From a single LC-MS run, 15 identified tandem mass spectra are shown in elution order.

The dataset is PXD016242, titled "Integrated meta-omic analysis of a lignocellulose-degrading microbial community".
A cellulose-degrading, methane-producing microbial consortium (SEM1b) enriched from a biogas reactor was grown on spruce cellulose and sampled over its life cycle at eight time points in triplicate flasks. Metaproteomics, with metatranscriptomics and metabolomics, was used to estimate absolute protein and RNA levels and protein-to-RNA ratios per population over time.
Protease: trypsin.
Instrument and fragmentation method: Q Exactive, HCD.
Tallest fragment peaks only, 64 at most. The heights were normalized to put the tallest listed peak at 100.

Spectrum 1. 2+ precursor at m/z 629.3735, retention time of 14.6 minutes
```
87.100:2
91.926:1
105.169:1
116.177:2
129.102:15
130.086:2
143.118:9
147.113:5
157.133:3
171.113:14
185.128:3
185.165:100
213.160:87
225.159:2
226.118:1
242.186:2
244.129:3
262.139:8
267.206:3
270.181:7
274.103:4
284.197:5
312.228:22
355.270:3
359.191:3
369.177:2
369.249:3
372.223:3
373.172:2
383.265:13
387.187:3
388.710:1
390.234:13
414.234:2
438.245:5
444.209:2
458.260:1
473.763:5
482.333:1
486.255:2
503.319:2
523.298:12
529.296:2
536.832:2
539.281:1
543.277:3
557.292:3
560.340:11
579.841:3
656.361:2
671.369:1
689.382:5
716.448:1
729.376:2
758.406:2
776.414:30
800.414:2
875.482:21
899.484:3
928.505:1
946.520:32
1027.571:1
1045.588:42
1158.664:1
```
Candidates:
1) VIVAVSEGIKDK (confident, 99%)
Monoisotopic mass: 1256.7340 Da
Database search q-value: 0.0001
Peak labels: 129.102 = y1-H2O | 130.086 = y1-NH3 | 143.118 = internal-VA-CO | 147.113 = y1 | 171.113 = internal-VA | 185.165 = a2 | 213.160 = b2 | 242.186 = internal-IK | 244.129 = y2-H2O | 262.139 = y2 | 270.181 = internal-VAV | 274.103 = internal-SEG | 284.197 = internal-IVA | 312.228 = b3 | 355.270 = a4 | 372.223 = y3-H2O | 373.172 = internal-VSEG | 383.265 = b4 | 387.187 = internal-AVSE | 388.710 = y7++ | 390.234 = y3 | 414.234 = internal-GIKD | 438.245 = y8++ | 473.763 = y9++ | 482.333 = b5 | 503.319 = y4 | 523.298 = y10++ | 560.340 = y5 | 579.841 = y11++ | 671.369 = y6-H2O | 689.382 = y6 | 758.406 = y7-H2O | 776.414 = y7 | 875.482 = y8 | 928.505 = y9-H2O | 946.520 = y9 | 1027.571 = y10-H2O | 1045.588 = y10 | 1158.664 = y11

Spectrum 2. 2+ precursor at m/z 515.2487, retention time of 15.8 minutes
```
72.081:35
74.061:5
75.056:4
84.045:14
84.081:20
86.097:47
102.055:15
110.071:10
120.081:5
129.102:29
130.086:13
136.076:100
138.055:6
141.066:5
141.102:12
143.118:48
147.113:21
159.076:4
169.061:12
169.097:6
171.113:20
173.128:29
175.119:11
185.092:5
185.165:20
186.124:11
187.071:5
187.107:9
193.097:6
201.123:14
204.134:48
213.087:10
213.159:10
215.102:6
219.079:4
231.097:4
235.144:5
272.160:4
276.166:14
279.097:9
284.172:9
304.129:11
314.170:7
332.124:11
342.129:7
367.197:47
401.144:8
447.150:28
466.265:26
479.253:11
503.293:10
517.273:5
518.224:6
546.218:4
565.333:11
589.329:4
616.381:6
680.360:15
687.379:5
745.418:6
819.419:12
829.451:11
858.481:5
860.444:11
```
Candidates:
1) EGYDVVYGK (confident, 99%)
Monoisotopic mass: 1028.4815 Da
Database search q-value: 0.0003
Organism: Acetivibrio thermocellus
Peak labels: 72.081 = imm. V | 84.045 = imm. E-H2O | 84.081 = imm. K-NH3 | 102.055 = a1 | 129.102 = y1-H2O | 130.086 = y1-NH3 | 136.076 = imm. Y | 147.113 = y1 | 159.076 = a2 | 169.061 = b2-H2O | 186.124 = y2-H2O | 187.071 = b2 | 187.107 = y2-NH3 | 204.134 = y2 | 215.102 = internal-DV | 279.097 = internal-YD | 314.170 = internal-DVV | 332.124 = b3-H2O | 367.197 = y3 | 447.150 = b4-H2O | 466.265 = y4 | 546.218 = b5-H2O | 565.333 = y5 | 680.360 = y6
Probable second peptide in the scan: APDELSLQR/2 at m/z 514.77, with 169.097 = b2 | 175.119 = y1 | 503.293 = y4 | 616.381 = y5 | 745.418 = y6 | 860.444 = y7

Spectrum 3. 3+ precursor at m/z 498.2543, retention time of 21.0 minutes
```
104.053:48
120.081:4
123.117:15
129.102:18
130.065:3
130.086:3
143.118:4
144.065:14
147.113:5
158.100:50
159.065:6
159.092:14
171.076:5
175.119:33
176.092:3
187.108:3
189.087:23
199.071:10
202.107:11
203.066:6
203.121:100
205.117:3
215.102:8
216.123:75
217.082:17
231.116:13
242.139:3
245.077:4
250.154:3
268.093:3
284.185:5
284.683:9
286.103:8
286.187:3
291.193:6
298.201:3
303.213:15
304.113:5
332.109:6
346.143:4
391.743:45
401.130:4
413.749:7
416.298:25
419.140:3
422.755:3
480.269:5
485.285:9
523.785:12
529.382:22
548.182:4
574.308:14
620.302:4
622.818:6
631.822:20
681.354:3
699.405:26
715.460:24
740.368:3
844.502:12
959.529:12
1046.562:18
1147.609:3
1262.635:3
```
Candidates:
1) MVDTSDEWIIKR (confident, 99%)
Monoisotopic mass: 1491.7392 Da
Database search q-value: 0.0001
Organism: Acetivibrio thermocellus
Peak labels: 104.053 = imm. M | 159.092 = imm. W | 171.076 = internal-TS-H2O | 175.119 = y1 | 187.108 = internal-VD-CO | 189.087 = internal-TS | 199.071 = internal-DT-H2O | 203.066 = internal-SD | 203.121 = a2 | 215.102 = internal-VD | 217.082 = internal-DT | 231.116 = b2 | 245.077 = internal-DE | 286.103 = internal-DTS-H2O | 286.187 = y2-NH3 | 303.213 = y2 | 304.113 = internal-DTS | 332.109 = internal-SDE | 346.143 = b3 | 413.749 = y6-H2O++ | 416.298 = y3 | 419.140 = internal-DTSD | 422.755 = y6++ | 480.269 = y7++ | 523.785 = y8++ | 529.382 = y4 | 574.308 = y9++ | 622.818 = y10-H2O++ | 631.822 = y10++ | 681.354 = y11++ | 715.460 = y5 | 844.502 = y6 | 959.529 = y7 | 1046.562 = y8 | 1147.609 = y9 | 1262.635 = y10

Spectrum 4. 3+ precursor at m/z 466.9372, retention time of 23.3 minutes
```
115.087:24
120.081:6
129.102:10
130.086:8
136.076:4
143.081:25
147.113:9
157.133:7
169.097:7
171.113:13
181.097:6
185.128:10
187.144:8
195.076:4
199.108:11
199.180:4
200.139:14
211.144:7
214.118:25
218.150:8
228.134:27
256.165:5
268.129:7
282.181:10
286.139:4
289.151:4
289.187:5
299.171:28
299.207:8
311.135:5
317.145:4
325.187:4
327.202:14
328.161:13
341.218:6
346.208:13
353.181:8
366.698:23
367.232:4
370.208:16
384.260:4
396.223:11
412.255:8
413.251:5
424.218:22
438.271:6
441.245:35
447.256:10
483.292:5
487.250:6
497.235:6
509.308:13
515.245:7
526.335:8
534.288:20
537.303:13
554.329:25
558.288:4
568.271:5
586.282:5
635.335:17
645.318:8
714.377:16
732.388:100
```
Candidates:
1) AAALNIIPTSTGAAK (confident, 99%)
Monoisotopic mass: 1397.7878 Da
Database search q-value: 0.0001
Organism: Coprothermobacter proteolyticus
Peak labels: 115.087 = a2 | 129.102 = y1-H2O | 130.086 = y1-NH3 | 143.081 = b2 | 147.113 = y1 | 157.133 = internal-AL-CO | 171.113 = internal-PT-CO | 181.097 = internal-PT-H2O | 185.128 = internal-AL | 199.108 = internal-PT | 200.139 = y2-H2O | 211.144 = internal-IP | 214.118 = b3 | 218.150 = y2 | 228.134 = internal-LN | 256.165 = internal-AAL | 268.129 = internal-PTS-H2O | 286.139 = internal-PTS | 289.187 = y3 | 299.171 = internal-ALN | 299.207 = a4 | 317.145 = internal-STGA | 327.202 = b4 | 341.218 = internal-LNI | 346.208 = y4 | 366.698 = y8++ | 370.208 = internal-AALN | 412.255 = internal-ALNI | 413.251 = a5 | 424.218 = b5-NH3 | 438.271 = internal-NIIP | 441.245 = b5 | 447.256 = y5 | 515.245 = internal-PTSTGA | 526.335 = a6 | 534.288 = y6 | 537.303 = b6-NH3 | 554.329 = b6 | 635.335 = y7 | 714.377 = y8-H2O | 732.388 = y8

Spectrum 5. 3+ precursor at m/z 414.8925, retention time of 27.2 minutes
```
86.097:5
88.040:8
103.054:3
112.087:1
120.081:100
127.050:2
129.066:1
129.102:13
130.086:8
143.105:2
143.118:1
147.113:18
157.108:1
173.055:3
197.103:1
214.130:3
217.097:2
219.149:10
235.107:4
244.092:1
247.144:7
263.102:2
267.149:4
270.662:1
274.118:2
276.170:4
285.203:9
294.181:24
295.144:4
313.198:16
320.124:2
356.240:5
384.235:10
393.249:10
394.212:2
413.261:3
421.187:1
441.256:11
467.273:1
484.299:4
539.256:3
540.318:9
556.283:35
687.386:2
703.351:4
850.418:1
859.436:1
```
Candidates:
1) RGVAGDFFVFK (confident, 99%)
Monoisotopic mass: 1241.6557 Da
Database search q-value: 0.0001
Organism: Tepidanaerobacter acetatoxydans
Peak labels: 88.040 = imm. D | 112.087 = imm. R-NH3 | 120.081 = imm. F | 129.066 = internal-AG | 129.102 = y1-H2O | 130.086 = y1-NH3 | 147.113 = y1 | 173.055 = internal-GD | 197.103 = b2-NH3 | 214.130 = b2 | 219.149 = internal-FV-CO | 235.107 = internal-DF-CO | 244.092 = internal-AGD | 247.144 = internal-FV | 263.102 = internal-DF | 267.149 = internal-FF-CO | 270.662 = y4++ | 276.170 = y2-H2O | 285.203 = a3 | 294.181 = y2 | 295.144 = internal-FF | 313.198 = b3 | 320.124 = internal-GDF | 356.240 = a4 | 384.235 = b4 | 393.249 = y3 | 394.212 = internal-FFV | 413.261 = a5 | 441.256 = b5 | 539.256 = b6-NH3 | 540.318 = y4 | 556.283 = b6 | 687.386 = y5 | 703.351 = b7 | 850.418 = b8 | 859.436 = y7

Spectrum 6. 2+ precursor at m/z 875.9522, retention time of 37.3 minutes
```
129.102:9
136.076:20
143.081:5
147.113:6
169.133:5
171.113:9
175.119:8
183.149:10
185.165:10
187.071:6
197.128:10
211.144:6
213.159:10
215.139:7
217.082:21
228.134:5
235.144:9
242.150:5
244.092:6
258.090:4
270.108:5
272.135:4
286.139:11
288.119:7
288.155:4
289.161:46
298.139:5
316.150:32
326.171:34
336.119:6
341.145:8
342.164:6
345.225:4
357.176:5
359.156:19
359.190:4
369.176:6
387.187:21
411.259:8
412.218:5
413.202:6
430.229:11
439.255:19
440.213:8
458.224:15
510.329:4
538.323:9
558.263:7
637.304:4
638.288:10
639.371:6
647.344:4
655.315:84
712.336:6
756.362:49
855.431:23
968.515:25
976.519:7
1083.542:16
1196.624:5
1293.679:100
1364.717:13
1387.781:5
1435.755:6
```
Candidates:
1) TDVAAPLDLVTPPGDNR (confident, 99%)
Monoisotopic mass: 1749.8897 Da
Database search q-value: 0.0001
Organism: Acetivibrio thermocellus
Peak labels: 143.081 = internal-AA | 171.113 = internal-VA | 175.119 = y1 | 183.149 = internal-PL-CO | 185.165 = internal-LV-CO | 211.144 = internal-PL | 213.159 = internal-LV | 217.082 = b2 | 242.150 = internal-VAA | 270.108 = internal-PGD | 272.135 = y2-NH3 | 286.139 = internal-DVA | 288.155 = a3 | 289.161 = y2 | 298.139 = b3-H2O | 316.150 = b3 | 326.171 = internal-PLD | 357.176 = internal-DVAA | 359.190 = a4 | 369.176 = b4-H2O | 387.187 = b4 | 411.259 = internal-LVTP | 430.229 = a5 | 439.255 = internal-PLDL | 440.213 = b5-H2O | 458.224 = b5 | 538.323 = internal-PLDLV | 558.263 = y5 | 637.304 = y6-H2O | 638.288 = y6-NH3 | 639.371 = internal-PLDLVT | 647.344 = y12++ | 655.315 = y6 | 756.362 = y7 | 855.431 = y8 | 968.515 = y9 | 1083.542 = y10 | 1196.624 = y11 | 1293.679 = y12 | 1364.717 = y13 | 1435.755 = y14

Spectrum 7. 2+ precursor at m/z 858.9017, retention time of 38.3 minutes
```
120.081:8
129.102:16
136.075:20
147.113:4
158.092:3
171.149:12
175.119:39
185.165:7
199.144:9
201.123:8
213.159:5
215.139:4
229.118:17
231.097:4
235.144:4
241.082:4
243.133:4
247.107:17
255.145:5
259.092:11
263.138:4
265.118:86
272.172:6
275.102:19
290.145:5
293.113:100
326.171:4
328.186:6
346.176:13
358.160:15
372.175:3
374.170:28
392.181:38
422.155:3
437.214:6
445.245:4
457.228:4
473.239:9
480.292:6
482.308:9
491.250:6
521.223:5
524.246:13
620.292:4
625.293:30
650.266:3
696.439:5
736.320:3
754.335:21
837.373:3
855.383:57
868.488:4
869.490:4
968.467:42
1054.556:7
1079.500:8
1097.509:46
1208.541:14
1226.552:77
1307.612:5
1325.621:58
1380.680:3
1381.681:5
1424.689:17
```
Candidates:
1) EYVVEELTETSFDR (confident, 99%)
Monoisotopic mass: 1715.7890 Da
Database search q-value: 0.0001
Organism: Acetivibrio thermocellus
Peak labels: 120.081 = imm. F | 136.075 = imm. Y | 158.092 = y1-NH3 | 171.149 = internal-VV-CO | 175.119 = y1 | 199.144 = internal-VV | 201.123 = internal-VE-CO | 215.139 = internal-LT | 229.118 = internal-VE | 231.097 = internal-TE | 235.144 = internal-YV-CO | 241.082 = internal-EE-H2O | 243.133 = internal-EL | 259.092 = internal-EE | 263.138 = internal-YV | 265.118 = a2 | 275.102 = b2-H2O | 290.145 = y2 | 293.113 = b2 | 328.186 = internal-VVE | 358.160 = internal-VEE | 372.175 = internal-EEL | 374.170 = b3-H2O | 392.181 = b3 | 437.214 = y3 | 457.228 = internal-VVEE | 473.239 = b4-H2O | 491.250 = b4 | 524.246 = y4 | 620.292 = b5 | 625.293 = y5 | 736.320 = y6-H2O | 754.335 = y6 | 837.373 = y7-H2O | 855.383 = y7 | 968.467 = y8 | 1079.500 = y9-H2O | 1097.509 = y9 | 1208.541 = y10-H2O | 1226.552 = y10 | 1307.612 = y11-H2O | 1325.621 = y11 | 1424.689 = y12

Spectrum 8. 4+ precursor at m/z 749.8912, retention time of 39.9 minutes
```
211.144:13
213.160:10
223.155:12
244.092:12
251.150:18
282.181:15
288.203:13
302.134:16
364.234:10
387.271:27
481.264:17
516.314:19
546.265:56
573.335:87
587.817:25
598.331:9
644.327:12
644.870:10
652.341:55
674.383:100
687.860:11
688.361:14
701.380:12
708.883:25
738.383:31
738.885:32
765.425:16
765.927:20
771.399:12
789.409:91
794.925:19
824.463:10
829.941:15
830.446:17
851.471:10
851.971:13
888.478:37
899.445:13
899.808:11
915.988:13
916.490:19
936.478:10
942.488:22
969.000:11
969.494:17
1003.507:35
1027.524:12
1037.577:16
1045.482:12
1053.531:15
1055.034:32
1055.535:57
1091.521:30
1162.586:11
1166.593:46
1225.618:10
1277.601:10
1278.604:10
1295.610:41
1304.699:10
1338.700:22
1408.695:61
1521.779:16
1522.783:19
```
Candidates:
1) TAENVVRPDGSVVHIIEYDIDTGEVIR (probable, 90%)
Monoisotopic mass: 2995.5251 Da
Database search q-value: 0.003
Organism: Thermoclostridium stercorarium
Peak labels: 288.203 = y2 | 302.134 = b3 | 364.234 = internal-HII | 387.271 = y3 | 516.314 = y4 | 573.335 = y5 | 674.383 = y6 | 771.399 = y7-H2O | 789.409 = y7 | 1225.618 = b12

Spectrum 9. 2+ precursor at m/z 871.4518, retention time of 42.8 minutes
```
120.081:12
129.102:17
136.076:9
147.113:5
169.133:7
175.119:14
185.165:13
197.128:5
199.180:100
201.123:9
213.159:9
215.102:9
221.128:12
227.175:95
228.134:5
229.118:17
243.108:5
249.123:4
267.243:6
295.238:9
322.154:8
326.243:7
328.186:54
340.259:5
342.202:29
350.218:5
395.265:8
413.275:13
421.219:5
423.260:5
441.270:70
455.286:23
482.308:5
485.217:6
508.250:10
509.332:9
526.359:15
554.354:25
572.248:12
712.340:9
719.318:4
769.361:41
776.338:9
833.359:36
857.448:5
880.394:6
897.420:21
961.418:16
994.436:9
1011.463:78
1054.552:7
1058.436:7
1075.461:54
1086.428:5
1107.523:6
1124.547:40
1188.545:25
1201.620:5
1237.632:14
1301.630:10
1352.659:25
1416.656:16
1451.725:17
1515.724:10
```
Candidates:
1) LIVDLINQGGFSYM[Oxidation]R (confident, 99%)
Monoisotopic mass: 1740.8869 Da
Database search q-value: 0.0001
Organism: Acetivibrio thermocellus
Peak labels: 120.081 = imm. F | 136.076 = imm. Y | 175.119 = y1 | 185.165 = internal-IV-CO | 199.180 = a2 | 201.123 = internal-DL-CO | 213.159 = internal-IV | 215.102 = internal-VD | 227.175 = b2 | 228.134 = internal-IN | 229.118 = internal-DL | 243.108 = internal-NQ | 322.154 = y2 | 326.243 = b3 | 328.186 = internal-IVD | 342.202 = internal-DLI | 413.275 = a4 | 421.219 = y3-CH4SO | 423.260 = b4-H2O | 441.270 = b4 | 485.217 = y3 | 508.250 = y4-CH4SO | 526.359 = a5 | 554.354 = b5 | 572.248 = y4 | 712.340 = y6-CH4SO | 719.318 = y5 | 769.361 = y7-CH4SO | 776.338 = y6 | 833.359 = y7 | 897.420 = y8-CH4SO | 961.418 = y8 | 1011.463 = y9-CH4SO | 1058.436 = y9-NH3 | 1075.461 = y9 | 1124.547 = y10-CH4SO | 1188.545 = y10 | 1237.632 = y11-CH4SO | 1301.630 = y11 | 1352.659 = y12-CH4SO | 1416.656 = y12 | 1451.725 = y13-CH4SO | 1515.724 = y13

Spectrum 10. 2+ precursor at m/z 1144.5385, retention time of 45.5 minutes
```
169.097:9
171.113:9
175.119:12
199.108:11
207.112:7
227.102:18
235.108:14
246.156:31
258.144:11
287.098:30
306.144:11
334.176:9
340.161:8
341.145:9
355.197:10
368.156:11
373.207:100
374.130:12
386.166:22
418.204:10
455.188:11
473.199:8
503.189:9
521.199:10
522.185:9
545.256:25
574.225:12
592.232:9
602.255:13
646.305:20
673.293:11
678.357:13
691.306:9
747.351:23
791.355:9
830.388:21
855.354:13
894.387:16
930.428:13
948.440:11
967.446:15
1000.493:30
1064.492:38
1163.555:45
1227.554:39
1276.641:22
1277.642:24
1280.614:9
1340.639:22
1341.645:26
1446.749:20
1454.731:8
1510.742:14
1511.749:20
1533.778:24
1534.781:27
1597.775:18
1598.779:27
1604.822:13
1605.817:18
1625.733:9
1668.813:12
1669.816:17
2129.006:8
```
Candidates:
1) VGGGDSFASGLIYGLM[Oxidation]TTGDPEK (confident, 99%)
Monoisotopic mass: 2287.0678 Da
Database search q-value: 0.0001
Organism: Thermoclostridium stercorarium
Peak labels: 171.113 = internal-GL | 199.108 = internal-PE-CO | 207.112 = internal-SF-CO | 227.102 = internal-PE | 235.108 = internal-SF | 258.144 = y2-H2O | 287.098 = internal-GGGD | 306.144 = internal-SFA | 334.176 = internal-IYG | 355.197 = y3-H2O | 368.156 = b5-H2O | 373.207 = y3 | 386.166 = b5 | 455.188 = b6-H2O | 473.199 = b6 | 545.256 = y5 | 602.255 = b7-H2O | 646.305 = y6 | 673.293 = b8-H2O | 691.306 = b8 | 747.351 = y7 | 830.388 = y8-CH4SO | 894.387 = y8 | 930.428 = b11-H2O | 948.440 = b11 | 1000.493 = y10-CH4SO | 1064.492 = y10 | 1163.555 = y11-CH4SO | 1227.554 = y11 | 1276.641 = y12-CH4SO | 1277.642 = y12-CH4SO iso1 | 1340.639 = y12 | 1341.645 = y12 iso1 | 1446.749 = y14-CH4SO | 1510.742 = y14 | 1511.749 = y14 iso1 | 1533.778 = y15-CH4SO | 1534.781 = y15-CH4SO iso1 | 1597.775 = y15 | 1598.779 = y15 iso1 | 1604.822 = y16-CH4SO | 1605.817 = y16-CH4SO iso1 | 1668.813 = y16 | 1669.816 = y16 iso1

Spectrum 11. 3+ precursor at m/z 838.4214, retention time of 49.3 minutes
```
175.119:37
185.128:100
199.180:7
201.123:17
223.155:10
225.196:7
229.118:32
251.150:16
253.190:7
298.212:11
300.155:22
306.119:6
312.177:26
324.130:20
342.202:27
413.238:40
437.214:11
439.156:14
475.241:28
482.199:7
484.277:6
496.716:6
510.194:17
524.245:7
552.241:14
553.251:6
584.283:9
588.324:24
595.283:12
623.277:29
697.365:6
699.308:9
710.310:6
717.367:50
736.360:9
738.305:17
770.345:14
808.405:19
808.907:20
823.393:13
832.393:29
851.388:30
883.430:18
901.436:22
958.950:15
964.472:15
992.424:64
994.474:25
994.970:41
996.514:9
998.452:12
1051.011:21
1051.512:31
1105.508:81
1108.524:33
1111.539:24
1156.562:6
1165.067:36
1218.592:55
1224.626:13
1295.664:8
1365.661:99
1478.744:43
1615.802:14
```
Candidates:
1) AILDLADGEHLFILC[Carbamidomethyl]DELYHR (confident, 99%)
Monoisotopic mass: 2512.2420 Da
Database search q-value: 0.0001
Organism: Coprothermobacter proteolyticus
Peak labels: 175.119 = y1 | 185.128 = b2 | 201.123 = internal-LD-CO | 223.155 = internal-HL-CO | 229.118 = internal-LD | 251.150 = internal-HL | 298.212 = b3 | 300.155 = internal-DLA | 306.119 = internal-GEH-H2O | 312.177 = y2 | 324.130 = internal-GEH | 342.202 = internal-ILD | 413.238 = b4 | 437.214 = internal-GEHL | 439.156 = internal-DGEH | 475.241 = y3 | 496.716 = y7++ | 588.324 = y4 | 717.367 = y5 | 808.405 = y12++ | 808.907 = y12++ iso1 | 832.393 = y6 | 901.436 = y14++ | 958.950 = y15++ | 992.424 = y7 | 994.474 = y16++ | 994.970 = y16++ iso1 | 1051.011 = y17++ | 1051.512 = y17++ iso1 | 1105.508 = y8 | 1108.524 = y18++ | 1156.562 = y19-NH3++ | 1165.067 = y19++ | 1218.592 = y9 | 1295.664 = b12 | 1365.661 = y10 | 1478.744 = y11 | 1615.802 = y12

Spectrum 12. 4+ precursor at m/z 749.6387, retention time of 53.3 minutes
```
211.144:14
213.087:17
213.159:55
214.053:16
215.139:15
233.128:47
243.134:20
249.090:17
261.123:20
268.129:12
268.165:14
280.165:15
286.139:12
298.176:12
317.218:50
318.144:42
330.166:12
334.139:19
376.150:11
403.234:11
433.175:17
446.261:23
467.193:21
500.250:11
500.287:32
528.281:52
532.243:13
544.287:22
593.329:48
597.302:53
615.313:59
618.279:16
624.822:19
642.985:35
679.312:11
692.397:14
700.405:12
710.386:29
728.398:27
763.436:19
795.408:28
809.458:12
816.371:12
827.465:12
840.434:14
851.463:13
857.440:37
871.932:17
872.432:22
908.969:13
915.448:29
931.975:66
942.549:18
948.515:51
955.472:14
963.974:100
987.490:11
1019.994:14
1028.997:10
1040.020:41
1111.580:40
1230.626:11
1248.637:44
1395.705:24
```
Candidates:
1) IVPYGPLSLEPSTM[Oxidation]VFHYGQAVFEGLK (confident, 99%)
Monoisotopic mass: 2994.5201 Da
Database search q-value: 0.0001
Organism: Acetivibrio thermocellus
Peak labels: 213.159 = b2 | 268.129 = internal-PST-H2O | 268.165 = internal-GPL | 280.165 = internal-PLS-H2O | 286.139 = internal-PST | 298.176 = internal-PLS | 317.218 = y3 | 318.144 = internal-PYG | 330.166 = internal-SLE | 334.139 = internal-FEG | 433.175 = internal-PSTM[Oxidation] | 446.261 = y4 | 528.281 = internal-PYGPL | 532.243 = internal-PSTM[Oxidation]V | 593.329 = y5 | 615.313 = internal-PYGPLS | 624.822 = y11++ | 642.985 = y17+++ | 679.312 = internal-PSTM[Oxidation]VF | 692.397 = y6 | 763.436 = y7 | 809.458 = b8-H2O | 827.465 = b8 | 871.932 = y15++ | 872.432 = y15++ iso1 | 915.448 = y16++ | 931.975 = y17-CH4SO++ | 948.515 = y9 | 963.974 = y17++ | 1111.580 = y10 | 1230.626 = y11-H2O | 1248.637 = y11 | 1395.705 = y12

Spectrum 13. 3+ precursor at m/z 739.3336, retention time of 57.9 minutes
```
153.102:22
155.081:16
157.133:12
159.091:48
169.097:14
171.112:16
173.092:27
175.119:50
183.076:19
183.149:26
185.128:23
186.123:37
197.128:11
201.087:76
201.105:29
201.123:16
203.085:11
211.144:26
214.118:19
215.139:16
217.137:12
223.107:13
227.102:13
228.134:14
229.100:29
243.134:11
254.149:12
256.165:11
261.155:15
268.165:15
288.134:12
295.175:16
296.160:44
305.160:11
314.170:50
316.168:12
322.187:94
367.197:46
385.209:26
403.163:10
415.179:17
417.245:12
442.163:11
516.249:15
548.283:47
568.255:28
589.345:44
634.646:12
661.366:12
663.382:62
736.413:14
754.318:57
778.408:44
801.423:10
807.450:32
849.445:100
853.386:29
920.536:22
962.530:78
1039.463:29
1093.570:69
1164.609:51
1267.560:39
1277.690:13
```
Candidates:
1) NVYGTDDAIPMWVADMDFR (probable, 90%)
Monoisotopic mass: 2214.9714 Da
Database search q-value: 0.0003
Organism: Coprothermobacter proteolyticus
Peak labels: 159.091 = imm. W | 175.119 = y1 | 186.123 = a2 | 214.118 = b2 | 305.160 = y2-NH3 | 322.187 = y2 | 415.179 = internal-PMW | 568.255 = y4 | 754.318 = y6 | 853.386 = y7 | 1039.463 = y8 | 1267.560 = y10

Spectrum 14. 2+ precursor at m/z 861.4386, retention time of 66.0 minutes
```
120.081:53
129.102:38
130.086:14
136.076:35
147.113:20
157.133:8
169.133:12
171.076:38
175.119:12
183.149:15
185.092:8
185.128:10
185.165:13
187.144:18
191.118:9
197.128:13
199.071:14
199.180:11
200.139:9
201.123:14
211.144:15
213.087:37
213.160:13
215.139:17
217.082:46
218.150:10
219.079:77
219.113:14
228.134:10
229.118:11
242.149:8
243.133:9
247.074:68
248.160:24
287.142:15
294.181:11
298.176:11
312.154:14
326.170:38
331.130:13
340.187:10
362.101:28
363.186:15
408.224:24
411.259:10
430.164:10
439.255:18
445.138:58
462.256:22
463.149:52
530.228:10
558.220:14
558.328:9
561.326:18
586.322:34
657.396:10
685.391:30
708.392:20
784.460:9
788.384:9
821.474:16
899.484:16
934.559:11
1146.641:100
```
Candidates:
1) DMDTLPDILFVVDTK (confident, 99%)
Monoisotopic mass: 1720.8593 Da
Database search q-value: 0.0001
Organism: Coprothermobacter proteolyticus
Peak labels: 120.081 = imm. F | 129.102 = y1-H2O | 130.086 = y1-NH3 | 147.113 = y1 | 183.149 = internal-LP-CO | 185.092 = internal-PD-CO | 187.144 = internal-TL-CO | 197.128 = internal-TL-H2O | 199.071 = internal-DT-H2O | 201.123 = internal-DI-CO | 211.144 = internal-LP | 213.087 = internal-PD | 215.139 = internal-TL | 217.082 = internal-DT | 219.079 = a2 | 229.118 = internal-DI | 247.074 = b2 | 248.160 = y2 | 326.170 = internal-LPD | 362.101 = b3 | 363.186 = y3 | 439.255 = internal-LPDI | 445.138 = b4-H2O | 462.256 = y4 | 463.149 = b4 | 558.220 = b5-H2O | 561.326 = y5 | 586.322 = internal-PDILF | 685.391 = internal-PDILFV | 708.392 = y6 | 821.474 = y7 | 934.559 = y8 | 1146.641 = y10

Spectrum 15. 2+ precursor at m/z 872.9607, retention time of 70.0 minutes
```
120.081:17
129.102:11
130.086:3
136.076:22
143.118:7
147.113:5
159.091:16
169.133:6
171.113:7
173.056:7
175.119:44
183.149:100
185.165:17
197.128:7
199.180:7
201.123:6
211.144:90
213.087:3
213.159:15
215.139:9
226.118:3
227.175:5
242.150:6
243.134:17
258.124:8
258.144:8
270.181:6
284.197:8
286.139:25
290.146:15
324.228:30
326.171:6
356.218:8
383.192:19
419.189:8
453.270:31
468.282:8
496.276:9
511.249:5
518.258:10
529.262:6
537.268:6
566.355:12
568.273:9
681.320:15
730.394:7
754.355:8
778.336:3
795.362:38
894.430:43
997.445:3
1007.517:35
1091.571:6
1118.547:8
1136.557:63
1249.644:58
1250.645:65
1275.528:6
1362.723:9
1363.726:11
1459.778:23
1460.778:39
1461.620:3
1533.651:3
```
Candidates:
1) DGLPIIELVNYVEDR (confident, 99%)
Monoisotopic mass: 1743.9043 Da
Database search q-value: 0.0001
Organism: Methanothermobacter thermautotrophicus
Peak labels: 136.076 = imm. Y | 143.118 = internal-GL-CO | 171.113 = internal-GL | 173.056 = b2 | 175.119 = y1 | 183.149 = internal-LP-CO | 185.165 = internal-LV-CO | 199.180 = internal-II-CO | 211.144 = internal-LP | 213.159 = internal-LV | 215.139 = internal-IE-CO | 227.175 = internal-II | 243.134 = internal-IE | 258.144 = a3 | 286.139 = b3 | 290.146 = y2 | 324.228 = internal-LPI | 356.218 = internal-IIE | 383.192 = b4 | 419.189 = y3 | 453.270 = internal-PIIE | 468.282 = a5 | 496.276 = b5 | 518.258 = y4 | 566.355 = internal-PIIEL | 681.320 = y5 | 730.394 = y12++ | 778.336 = y6-NH3 | 795.362 = y6 | 894.430 = y7 | 1007.517 = y8 | 1118.547 = y9-H2O | 1136.557 = y9 | 1249.644 = y10 | 1250.645 = y10 iso1 | 1362.723 = y11 | 1363.726 = y11 iso1 | 1459.778 = y12 | 1460.778 = y12 iso1